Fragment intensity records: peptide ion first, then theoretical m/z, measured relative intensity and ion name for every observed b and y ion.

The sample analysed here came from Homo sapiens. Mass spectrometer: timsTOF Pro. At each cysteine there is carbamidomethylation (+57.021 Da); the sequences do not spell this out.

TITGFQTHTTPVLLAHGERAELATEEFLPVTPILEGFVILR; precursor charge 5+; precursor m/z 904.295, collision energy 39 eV
401.287	0.193 = y3
500.355	0.370 = y4
530.332	1.000 = y9(2+)
578.858	0.674 = y10(2+)
629.382	0.474 = y11(2+)
648.335	0.511 = b6
704.445	0.645 = y6
727.443	0.741 = y13(2+)
833.488	0.526 = y7
946.572	0.407 = y8
1059.656	0.474 = y9
1156.709	0.081 = y10
1453.878	0.393 = y13

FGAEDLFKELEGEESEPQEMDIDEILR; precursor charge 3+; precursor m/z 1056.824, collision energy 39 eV
401.287	0.444 = y3
405.177	0.629 = b4
520.204	0.476 = b5
645.357	0.444 = y5
679.835	0.758 = y11(2+)
744.356	0.871 = y12(2+)
780.356	0.492 = b7
841.383	0.661 = b15(2+)
873.468	0.532 = y7
905.905	1.000 = b16(2+)
908.451	0.661 = b8
945.425	0.581 = y16(2+)
954.431	0.718 = b17(2+)
1004.508	0.686 = y8
1009.947	0.661 = y17(2+)
1018.460	0.677 = b18(2+)
1037.494	0.379 = b9
1082.981	0.282 = b19(2+)
1148.502	0.669 = b20(2+)
1150.578	0.564 = b10
1279.620	0.532 = b11
1358.662	0.541 = y11

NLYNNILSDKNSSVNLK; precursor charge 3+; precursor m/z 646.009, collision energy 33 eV
374.240	0.686 = y3
473.308	0.636 = y4
505.241	0.157 = b4
546.288	0.975 = y10(2+)
619.283	0.421 = b5
647.372	0.537 = y6
716.394	1.000 = y13(2+)
761.415	0.231 = y7
773.415	0.917 = y14(2+)
854.947	0.579 = y15(2+)
889.510	0.430 = y8
932.484	0.347 = b8
1091.569	0.240 = y10

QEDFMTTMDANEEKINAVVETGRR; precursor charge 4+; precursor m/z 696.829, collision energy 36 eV
373.135	0.369 = b3
501.278	0.227 = y9(2+)
557.820	0.652 = y10(2+)
621.867	0.801 = y11(2+)
686.389	0.922 = y12(2+)
717.400	0.681 = y6
750.910	0.908 = y13(2+)
807.932	0.787 = y14(2+)
843.450	0.475 = y15(2+)
900.964	0.475 = y16(2+)
966.484	0.738 = y17(2+)
1001.549	0.567 = y9
1017.008	1.000 = y18(2+)
1067.531	0.603 = y19(2+)
1242.728	0.362 = y11

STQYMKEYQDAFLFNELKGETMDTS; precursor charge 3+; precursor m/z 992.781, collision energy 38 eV
322.124	0.461 = y3
453.165	0.731 = y4
554.213	0.916 = y5
580.258	0.731 = b9(2+)
611.249	0.362 = b5
612.774	1.000 = y11(2+)
686.308	0.908 = y12(2+)
740.277	0.346 = y7
868.372	0.508 = y8
868.387	0.423 = b7
933.922	0.746 = b15(2+)
1119.033	0.569 = b18(2+)
1212.065	0.362 = b20(2+)
1224.541	0.516 = y11
1262.589	0.608 = b21(2+)
1328.109	0.892 = b22(2+)
1345.573	0.292 = b11

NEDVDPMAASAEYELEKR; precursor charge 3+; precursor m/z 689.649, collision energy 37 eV
244.093	0.706 = b2
303.214	0.650 = y2
419.227	0.480 = y6(2+)
519.267	0.491 = y8(2+)
674.383	0.254 = y5
747.867	1.000 = y13(2+)
805.380	0.531 = y14(2+)
837.446	0.418 = y6
912.428	0.966 = y16(2+)
966.489	0.345 = y7
1030.415	0.260 = b10
1037.526	0.260 = y8
1124.558	0.339 = y9
1195.595	0.441 = y10
1266.632	0.266 = y11

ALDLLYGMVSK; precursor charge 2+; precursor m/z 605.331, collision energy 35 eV
300.155	1.000 = b3
333.213	0.802 = y3
413.239	0.436 = b4
521.275	0.921 = y5
684.339	0.752 = y6
797.423	0.129 = y7
910.507	0.346 = y8
1025.534	0.505 = y9

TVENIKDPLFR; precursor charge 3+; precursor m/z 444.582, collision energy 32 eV
435.271	0.297 = y3
444.209	0.606 = b4
532.324	1.000 = y4
647.351	0.327 = y5
775.446	0.345 = y6
888.530	0.588 = y7

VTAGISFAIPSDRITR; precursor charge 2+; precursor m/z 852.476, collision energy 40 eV
276.167	0.485 = y2
389.251	0.454 = y3
529.298	1.000 = b6
660.379	0.822 = y5
676.366	0.276 = b7
844.464	0.515 = y7
957.540	0.251 = b10
1375.769	0.270 = y12

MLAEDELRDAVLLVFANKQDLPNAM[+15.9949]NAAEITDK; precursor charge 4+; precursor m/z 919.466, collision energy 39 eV
363.187	0.653 = y3
504.737	0.527 = y9(2+)
572.769	0.527 = b10(2+)
622.303	0.551 = b11(2+)
645.803	1.000 = y12(2+)
676.351	0.725 = y6
678.845	0.543 = b12(2+)
747.388	0.527 = y7
861.431	0.921 = y8
980.476	0.543 = y18(2+)
1008.467	0.583 = y9
1054.010	0.150 = y19(2+)
1079.072	0.071 = b19(2+)
1079.504	0.291 = y10
1103.544	0.370 = y20(2+)
1144.530	0.220 = b10
1193.128	1.000 = b21(2+)
1193.547	0.819 = y11

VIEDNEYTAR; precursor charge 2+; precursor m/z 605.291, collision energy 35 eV
342.202	0.843 = b3
510.267	1.000 = y4
639.310	0.435 = y5
753.353	0.759 = y6
868.380	0.917 = y7
997.422	0.472 = y8
1110.506	0.611 = y9

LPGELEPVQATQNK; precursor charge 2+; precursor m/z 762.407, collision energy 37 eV
397.208	1.000 = b4
490.262	0.393 = y4
510.292	0.710 = b5
561.299	0.400 = y5
639.335	0.876 = b6
835.456	0.448 = b8
885.479	0.435 = y8
1014.521	0.290 = y9
1034.552	0.869 = b10
1127.605	0.365 = y10